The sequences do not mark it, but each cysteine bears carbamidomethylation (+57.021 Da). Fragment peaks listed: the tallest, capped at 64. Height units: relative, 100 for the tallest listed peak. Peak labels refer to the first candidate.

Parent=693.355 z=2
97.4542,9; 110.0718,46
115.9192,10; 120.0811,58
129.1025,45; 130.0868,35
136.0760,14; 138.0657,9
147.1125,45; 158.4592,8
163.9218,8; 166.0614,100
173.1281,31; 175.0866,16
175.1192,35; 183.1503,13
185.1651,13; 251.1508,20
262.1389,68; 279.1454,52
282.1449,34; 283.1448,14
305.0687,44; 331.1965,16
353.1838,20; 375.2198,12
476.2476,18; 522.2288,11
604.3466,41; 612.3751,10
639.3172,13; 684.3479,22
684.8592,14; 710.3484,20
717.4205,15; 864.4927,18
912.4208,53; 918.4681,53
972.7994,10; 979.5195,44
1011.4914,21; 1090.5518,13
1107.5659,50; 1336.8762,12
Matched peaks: {"175.1192": "y1 +R", "604.3466": "y6", "717.4205": "y7 +L", "864.4927": "y8 +F", "979.5195": "y9 +D", "1107.5659": "y10 +Q", "166.0614": "b1 +[+27.9949]-H", "279.1454": "b2 +L", "522.2288": "b4 +QD", "1090.5518": "y10-NH3", "138.0657": "a1", "251.1508": "a2", "684.3479": "prec-H2O²⁺", "684.8592": "prec-NH3²⁺", "110.0718": "immonium H", "120.0811": "immonium F"}
Putative peptide: [+27.9949]-HLQDFLSVTAAR
Confidence: more likely than not
Competing matches: n/a
Measured neutral mass: 1384.695 Da

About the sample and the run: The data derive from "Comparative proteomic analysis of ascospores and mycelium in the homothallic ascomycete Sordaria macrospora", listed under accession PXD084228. Derived from Sordaria macrospora. Cleaved with trypsin. Recorded with HCD fragmentation (instrument: Q Exactive HF).